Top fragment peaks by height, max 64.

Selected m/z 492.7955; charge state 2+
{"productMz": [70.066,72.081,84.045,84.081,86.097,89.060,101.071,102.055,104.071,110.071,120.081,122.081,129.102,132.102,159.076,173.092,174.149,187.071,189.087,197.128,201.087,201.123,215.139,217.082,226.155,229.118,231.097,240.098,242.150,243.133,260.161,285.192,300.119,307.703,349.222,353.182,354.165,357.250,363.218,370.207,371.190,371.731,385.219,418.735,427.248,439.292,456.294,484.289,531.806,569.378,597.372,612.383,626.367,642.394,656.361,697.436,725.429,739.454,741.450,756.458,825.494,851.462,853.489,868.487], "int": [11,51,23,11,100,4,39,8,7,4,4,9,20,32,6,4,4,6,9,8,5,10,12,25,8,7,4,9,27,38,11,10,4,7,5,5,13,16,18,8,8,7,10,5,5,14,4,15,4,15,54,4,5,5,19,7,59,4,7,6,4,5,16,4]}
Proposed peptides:
1. VERVIQQL - 0.99
Error: +0.1 ppm; Residues whose order the peaks leave open: V1-E2
Annotated peaks: 132.102 y1, 260.161 y2, 229.118 b2, 385.219 b3, 484.289 b4, 597.372 b5, 725.429 b6, 363.218 b6²⁺, 853.489 b7, 427.248 b7²⁺, 242.150 y2-H2O, 243.133 y2-NH3, 370.207 y3-H2O, 371.190 y3-NH3, 868.487 y7-NH3, 418.735 b7-NH3²⁺, 201.123 a2, 456.294 a4, 569.378 a5, 697.436 a6, 825.494 a7, 72.081 V immonium, 84.045 E-H2O immonium, 86.097 L/I immonium, 101.071 Q immonium, 102.055 E immonium

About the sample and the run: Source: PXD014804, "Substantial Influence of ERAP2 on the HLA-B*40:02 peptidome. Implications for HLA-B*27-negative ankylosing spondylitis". Source species: Homo sapiens. Experimental condition: strain: HMy2.C1R transfected with HLA-B*40:02; material: B lymphoblastoid cells; extract: HLA class I-bound peptides (W6/32 immunoaffinity, acid elution). Protease digestion: not performed. Instrument and fragmentation method: Q Exactive, HCD.